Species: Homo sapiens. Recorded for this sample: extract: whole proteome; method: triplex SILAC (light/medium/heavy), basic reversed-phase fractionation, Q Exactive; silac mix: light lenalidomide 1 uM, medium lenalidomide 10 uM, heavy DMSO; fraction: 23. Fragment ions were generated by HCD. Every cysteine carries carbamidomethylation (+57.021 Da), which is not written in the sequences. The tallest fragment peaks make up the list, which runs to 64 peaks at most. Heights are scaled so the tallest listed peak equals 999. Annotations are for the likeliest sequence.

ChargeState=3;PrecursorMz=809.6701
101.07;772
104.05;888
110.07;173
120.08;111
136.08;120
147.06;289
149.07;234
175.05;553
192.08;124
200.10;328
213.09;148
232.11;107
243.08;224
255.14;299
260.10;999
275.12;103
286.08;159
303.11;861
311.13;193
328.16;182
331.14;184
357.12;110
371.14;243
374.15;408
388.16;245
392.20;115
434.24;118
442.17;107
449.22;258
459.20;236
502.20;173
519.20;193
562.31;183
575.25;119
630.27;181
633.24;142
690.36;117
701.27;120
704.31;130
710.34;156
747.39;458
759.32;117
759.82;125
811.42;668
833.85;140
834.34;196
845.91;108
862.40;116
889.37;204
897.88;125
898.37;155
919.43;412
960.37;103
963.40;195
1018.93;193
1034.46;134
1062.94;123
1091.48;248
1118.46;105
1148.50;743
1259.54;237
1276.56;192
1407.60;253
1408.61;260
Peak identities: 255.14 [y2 +HV], 392.20 [y3 +H], 449.22 [y4 +G], 562.31 [y5 +L], 690.36 [y7 +GA], 747.39 [y8 +G], 919.43 [y10 +GD], 1034.46 [y11 +D], 1091.48 [y12 +G], 1148.50 [y13 +G], 1276.56 [y14 +Q], 1407.60 [y15 +M], 704.31 [y15(2+)], 833.85 [y17(2+) +MQ], 897.88 [y18(2+) +Q], 963.40 [y19(2+) +M], 1062.94 [y21(2+) +AQ], 175.05 [b1 +[+43.0058]-M], 303.11 [b2 +Q], 374.15 [b3 +A], 633.24 [b5 +QM], 1259.54 [y14-NH3], 630.27 [y14-NH3(2+)], 759.82 [y16-NH3(2+)], 889.37 [y18-NH3(2+)], 1118.46 [y22-NH3(2+)], 286.08 [b2-NH3], 357.12 [b3-NH3], 147.06 [a1], 275.12 [a2], 200.10 [QA internal], 232.11 [QM-CO internal], 260.10 [QM internal], 328.16 [QAQ internal], 331.14 [AQM internal], 388.16 [QMQ internal], 459.20 [QAQM internal], 519.20 [QMQM internal], 101.07 [imm(Q)], 104.05 [imm(M)], 110.07 [imm(H)], 834.34 [y17(2+) isotope], 898.37 [y18(2+) isotope], 1408.61 [y15 isotope]
Ranked matches:
  [+43.0058]-MQAQMQMQMQGGDGDGGALGHHV [confident]
Calculated monoisotopic mass: 2425.9984 Da; Mass error: -4.1 ppm; Explained intensity: 78%; Backbone bonds with an ion: 18 of 22; Protein's organism: Homo sapiens; Stretches of unproven order: M7-Q8, G14-D15, G17-A18, H22-V23